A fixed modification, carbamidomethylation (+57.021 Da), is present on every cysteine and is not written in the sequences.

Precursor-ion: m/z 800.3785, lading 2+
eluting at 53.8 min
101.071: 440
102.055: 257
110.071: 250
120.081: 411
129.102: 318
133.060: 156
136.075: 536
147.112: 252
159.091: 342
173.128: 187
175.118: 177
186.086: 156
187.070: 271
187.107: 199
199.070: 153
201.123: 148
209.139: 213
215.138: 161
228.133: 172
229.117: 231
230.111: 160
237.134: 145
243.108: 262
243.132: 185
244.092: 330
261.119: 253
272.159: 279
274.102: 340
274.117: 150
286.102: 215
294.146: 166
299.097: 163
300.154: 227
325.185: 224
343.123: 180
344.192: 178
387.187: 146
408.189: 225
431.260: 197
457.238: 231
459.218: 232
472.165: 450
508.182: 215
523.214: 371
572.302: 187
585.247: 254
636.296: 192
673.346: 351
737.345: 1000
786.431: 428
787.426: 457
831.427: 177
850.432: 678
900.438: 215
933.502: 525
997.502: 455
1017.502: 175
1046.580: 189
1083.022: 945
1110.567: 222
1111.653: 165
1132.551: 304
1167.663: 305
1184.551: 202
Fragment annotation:
147.112: y1 +K
294.146: y2 +M(ox)
408.189: y3 +N
523.214: y4 +D
636.296: y5 +L
737.345: y6 +T
850.432: y7 +I
997.502: y8 +F
1110.567: y9 +L
129.102: y1-H2O
344.192: y3-CH4SO
459.218: y4-CH4SO
572.302: y5-CH4SO
673.346: y6-CH4SO
786.431: y7-CH4SO
933.502: y8-CH4SO
1046.580: y9-CH4SO
199.070: b2-H2O
286.102: b3-H2O
343.123: b4-H2O
472.165: b5-H2O
585.247: b6-H2O
102.055: a1
274.102: internal SGE
300.154: internal GEL
387.187: internal SGEL
120.081: imm F
What it could be:
- ESSGELFITLDNM(ox)K: confident, 99%
PTMs: oxidation on M13 | Elemental formula: C68H110N16O26S | Monoisotopic mass: 1598.7498 Da | Backbone bonds with an ion: 9 of 13 | Stretches of unproven order: E1-E5

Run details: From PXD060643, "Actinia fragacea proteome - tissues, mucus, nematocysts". Sample species: Actinia fragacea. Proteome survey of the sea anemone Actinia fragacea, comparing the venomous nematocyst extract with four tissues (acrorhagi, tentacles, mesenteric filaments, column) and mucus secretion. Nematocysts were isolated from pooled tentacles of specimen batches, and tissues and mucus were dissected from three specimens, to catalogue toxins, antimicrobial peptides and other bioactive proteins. Sample conditions: extract: SDT buffer protein extract, trypsin digest. Cleaved with trypsin. Tandem mass spectra were obtained on Q Exactive HF.